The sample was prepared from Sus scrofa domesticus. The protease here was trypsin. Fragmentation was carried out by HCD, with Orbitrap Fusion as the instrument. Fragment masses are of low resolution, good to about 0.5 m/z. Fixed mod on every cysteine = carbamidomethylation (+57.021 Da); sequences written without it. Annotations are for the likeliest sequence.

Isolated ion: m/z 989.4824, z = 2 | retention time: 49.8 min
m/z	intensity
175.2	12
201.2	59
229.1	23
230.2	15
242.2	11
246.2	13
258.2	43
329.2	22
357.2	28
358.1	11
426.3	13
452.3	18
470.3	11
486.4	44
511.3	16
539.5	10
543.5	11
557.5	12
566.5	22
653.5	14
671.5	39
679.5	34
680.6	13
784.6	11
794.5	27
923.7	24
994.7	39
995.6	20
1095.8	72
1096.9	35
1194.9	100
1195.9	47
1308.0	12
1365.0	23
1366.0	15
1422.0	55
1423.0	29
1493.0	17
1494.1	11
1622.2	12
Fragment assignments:
y(10): 1194.9
y(9): 1095.8
a(2): 201.2
y(13): 1422.0
y(10) M+1: 1195.9
b(4): 486.4
y(8): 994.7
b(7): 671.5
y(9) M+1: 1096.9
y(5): 679.5
y(13) M+1: 1423.0
b(3): 357.2
y(6): 794.5
y(7): 923.7
y(12): 1365.0
b(2): 229.1
a(3): 329.2
y(4): 566.5
y(8) M+1: 995.6
y(3): 452.3
y(14): 1493.0
y(12) M+1: 1366.0
b(7)-H2O: 653.5
y(5) M+1: 680.6
y(1): 175.2
y(11): 1308.0
b(5): 557.5
y(15): 1622.2
y(14) M+1: 1494.1
b(8): 784.6
b(5)-H2O: 539.5
Candidate: DIQEAGGIVTAEDLNNYR 0.99
Chemical formula: C83H132N24O32 | Theoretical neutral mass: 1976.9439 Da | Mass error: +3.2 ppm | Share of listed intensity explained: 86% | Bonds covered: 15 of 17 | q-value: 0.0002 | Observed mass: 1976.950 Da | Residues whose order the peaks leave open: D1-I2, N16-Y17